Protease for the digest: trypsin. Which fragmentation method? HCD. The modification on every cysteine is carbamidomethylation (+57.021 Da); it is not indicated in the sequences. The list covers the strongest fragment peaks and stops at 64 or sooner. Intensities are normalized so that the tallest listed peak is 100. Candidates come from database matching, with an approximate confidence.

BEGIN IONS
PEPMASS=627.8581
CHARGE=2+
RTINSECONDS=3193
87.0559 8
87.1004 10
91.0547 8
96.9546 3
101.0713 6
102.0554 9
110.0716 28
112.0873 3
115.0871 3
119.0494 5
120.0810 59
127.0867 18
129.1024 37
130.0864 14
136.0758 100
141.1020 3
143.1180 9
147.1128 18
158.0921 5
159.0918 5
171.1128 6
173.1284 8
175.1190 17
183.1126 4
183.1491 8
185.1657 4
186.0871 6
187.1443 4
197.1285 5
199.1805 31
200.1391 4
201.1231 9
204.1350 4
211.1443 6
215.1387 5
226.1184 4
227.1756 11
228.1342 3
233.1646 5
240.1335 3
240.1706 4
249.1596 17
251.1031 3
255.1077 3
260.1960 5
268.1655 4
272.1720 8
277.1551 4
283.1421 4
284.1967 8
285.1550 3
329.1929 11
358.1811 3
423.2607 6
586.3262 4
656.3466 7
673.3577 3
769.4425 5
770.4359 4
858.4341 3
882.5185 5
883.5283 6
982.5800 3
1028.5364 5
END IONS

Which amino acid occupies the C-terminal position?
Residue: lysine (K).

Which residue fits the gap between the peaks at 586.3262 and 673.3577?
Gap: 87.0315 | Match: serine (S) | Residue mass: 87.0320

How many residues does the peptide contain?
Residue count: 11.

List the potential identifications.
ILGLNASYYLK (99%)

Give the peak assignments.
87.0559 -> imm(N) | 129.1024 -> y1-H2O | 130.0864 -> y1-NH3 | 136.0758 -> imm(Y) | 147.1128 -> y1 | 199.1805 -> a2 | 227.1756 -> b2 | 260.1960 -> y2 | 284.1967 -> b3 | 285.1550 -> GLN internal | 423.2607 -> y3 | 586.3262 -> y4 | 673.3577 -> y5 | 858.4341 -> y7 | 1028.5364 -> y9

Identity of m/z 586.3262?
What appears at m/z 586.3262 is y4, namely the last 4 residues (YYLK), charge 1+.

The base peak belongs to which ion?
The ion observed at m/z 136.0758 is imm(Y). It represents the immonium ion of tyrosine.

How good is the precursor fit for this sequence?
-0.3 ppm, based on a calculated m/z of 627.8583.

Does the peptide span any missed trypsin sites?
No site was missed.